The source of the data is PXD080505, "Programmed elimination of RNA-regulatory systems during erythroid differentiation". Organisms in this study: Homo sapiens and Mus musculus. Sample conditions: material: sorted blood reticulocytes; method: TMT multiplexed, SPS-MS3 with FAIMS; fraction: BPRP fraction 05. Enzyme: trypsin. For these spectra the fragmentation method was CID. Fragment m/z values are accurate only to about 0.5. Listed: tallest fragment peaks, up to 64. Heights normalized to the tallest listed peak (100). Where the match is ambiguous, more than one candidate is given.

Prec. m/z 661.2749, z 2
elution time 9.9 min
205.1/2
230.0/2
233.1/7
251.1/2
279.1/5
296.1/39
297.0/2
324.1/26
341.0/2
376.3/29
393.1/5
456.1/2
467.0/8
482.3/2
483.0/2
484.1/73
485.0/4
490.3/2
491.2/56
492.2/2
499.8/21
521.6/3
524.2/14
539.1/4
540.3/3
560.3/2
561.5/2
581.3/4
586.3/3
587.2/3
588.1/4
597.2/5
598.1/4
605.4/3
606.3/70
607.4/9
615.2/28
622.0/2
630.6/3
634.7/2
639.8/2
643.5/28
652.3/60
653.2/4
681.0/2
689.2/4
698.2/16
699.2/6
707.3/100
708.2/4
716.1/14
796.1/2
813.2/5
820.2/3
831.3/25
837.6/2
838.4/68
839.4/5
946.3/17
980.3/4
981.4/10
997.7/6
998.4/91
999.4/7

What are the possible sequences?
1. C(+57.02)YC(+57.02)MTDDK(+229.16) (confidence 0.99)

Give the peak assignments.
[(296.1, "a2"), (324.1, "b2"), (376.3, "y1"), (456.1, "a3"), (484.1, "b3"), (485.0, "b3+i"), (491.2, "y2"), (492.2, "y2+i"), (499.8, "y6^2"), (581.3, "y7^2"), (587.2, "a4"), (597.2, "b4-H2O"), (606.3, "y3"), (607.4, "y3+i"), (615.2, "b4"), (652.3, "prec-H2O^2"), (698.2, "b5-H2O"), (699.2, "b5-H2O+i"), (707.3, "y4"), (708.2, "y4+i"), (716.1, "b5"), (813.2, "b6-H2O"), (831.3, "b6"), (838.4, "y5"), (839.4, "y5+i"), (946.3, "b7"), (980.3, "y6-H2O"), (981.4, "y6-NH3"), (998.4, "y6"), (999.4, "y6+i")]